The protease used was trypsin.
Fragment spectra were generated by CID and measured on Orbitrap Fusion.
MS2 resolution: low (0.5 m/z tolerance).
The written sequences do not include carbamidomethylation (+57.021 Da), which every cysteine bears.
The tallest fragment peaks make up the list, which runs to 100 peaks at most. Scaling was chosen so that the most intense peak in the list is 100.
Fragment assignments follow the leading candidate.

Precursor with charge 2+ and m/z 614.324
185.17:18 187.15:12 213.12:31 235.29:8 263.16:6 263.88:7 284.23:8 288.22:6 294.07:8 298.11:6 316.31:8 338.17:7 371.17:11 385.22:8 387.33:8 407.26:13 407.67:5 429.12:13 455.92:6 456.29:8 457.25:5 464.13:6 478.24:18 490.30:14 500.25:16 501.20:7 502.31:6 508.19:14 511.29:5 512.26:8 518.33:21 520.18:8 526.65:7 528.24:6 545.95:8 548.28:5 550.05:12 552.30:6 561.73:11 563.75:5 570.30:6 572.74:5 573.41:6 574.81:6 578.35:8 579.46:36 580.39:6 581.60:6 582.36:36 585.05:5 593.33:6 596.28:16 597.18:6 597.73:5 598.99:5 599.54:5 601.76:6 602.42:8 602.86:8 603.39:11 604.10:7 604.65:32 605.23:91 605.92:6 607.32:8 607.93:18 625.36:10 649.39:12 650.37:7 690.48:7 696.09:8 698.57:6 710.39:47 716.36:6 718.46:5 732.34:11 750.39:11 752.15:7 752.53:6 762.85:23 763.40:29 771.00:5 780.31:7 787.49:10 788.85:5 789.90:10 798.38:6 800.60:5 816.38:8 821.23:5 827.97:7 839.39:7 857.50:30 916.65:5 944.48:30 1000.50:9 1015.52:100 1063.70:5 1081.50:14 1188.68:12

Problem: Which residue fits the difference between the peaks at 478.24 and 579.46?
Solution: Gap 101.22: threonine (T), residue mass 101.05.

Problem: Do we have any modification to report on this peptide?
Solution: Yes, namely oxidation on M10.

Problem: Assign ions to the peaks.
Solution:
ion	m/z
y2 +M(+15.99)K	294.07
y3 +L	407.26
y4 +A	478.24
y5 +T	579.46
y6 +M	710.39
y7 +F	857.50
y8 +S	944.48
y9 +A	1015.52
y9^2	508.19
b2 +VL	213.12
b3 +A	284.23
b4 +S	371.17
b5 +F	518.33
b6 +M	649.39
b7 +T	750.39
b10 +ALM(+15.99)	1081.50
y7-H2O	839.39
b5-H2O	500.25
b7-H2O	732.34
a2	185.17
a5	490.30
precursor-H2O^2	605.23
b5-H2O iso1	501.20
y5 iso1	580.39

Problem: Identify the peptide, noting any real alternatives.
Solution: VLASFMTALM(+15.99)K (confidence 99%)

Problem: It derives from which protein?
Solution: NAD-dependent epimerase/dehydratase domain-containing protein (AB1Y20_002882, A0AB34J9V3), residues 220 to 230.